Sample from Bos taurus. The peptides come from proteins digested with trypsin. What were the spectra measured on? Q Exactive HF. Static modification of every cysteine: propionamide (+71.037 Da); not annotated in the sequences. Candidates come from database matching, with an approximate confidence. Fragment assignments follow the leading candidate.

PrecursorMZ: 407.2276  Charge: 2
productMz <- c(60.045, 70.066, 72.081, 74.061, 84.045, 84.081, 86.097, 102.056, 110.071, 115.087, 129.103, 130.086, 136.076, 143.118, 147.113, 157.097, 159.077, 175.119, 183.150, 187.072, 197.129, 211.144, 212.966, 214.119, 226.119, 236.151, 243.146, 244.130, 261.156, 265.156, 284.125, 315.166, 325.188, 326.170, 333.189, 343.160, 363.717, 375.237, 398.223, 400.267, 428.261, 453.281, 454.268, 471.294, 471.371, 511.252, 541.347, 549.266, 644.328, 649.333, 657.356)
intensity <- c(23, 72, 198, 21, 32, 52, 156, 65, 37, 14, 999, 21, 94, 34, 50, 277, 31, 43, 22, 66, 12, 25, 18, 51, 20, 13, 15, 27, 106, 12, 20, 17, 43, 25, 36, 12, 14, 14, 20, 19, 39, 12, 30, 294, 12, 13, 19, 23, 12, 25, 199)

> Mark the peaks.
70.066,imm. P
72.081,imm. V
84.045,imm. E-H2O
84.081,imm. K-NH3
86.097,imm. L/I
102.056,imm. E
129.103,a2
130.086,y1-NH3
147.113,y1
157.097,b2
159.077,internal GE-CO
183.150,internal PL-CO
187.072,internal GE
211.144,internal PL
214.119,b3
236.151,y4^2
243.146,y2-H2O
244.130,y2-NH3
261.156,y2
284.125,internal GEP
315.166,a4
325.188,internal PLN
343.160,b4
398.223,p-H2O^2
453.281,y4-H2O
454.268,y4-NH3
471.294,y4
649.333,b7-H2O
657.356,y6

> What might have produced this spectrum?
{"GVGEPLNK": "98%"}

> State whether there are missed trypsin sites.
No site was missed.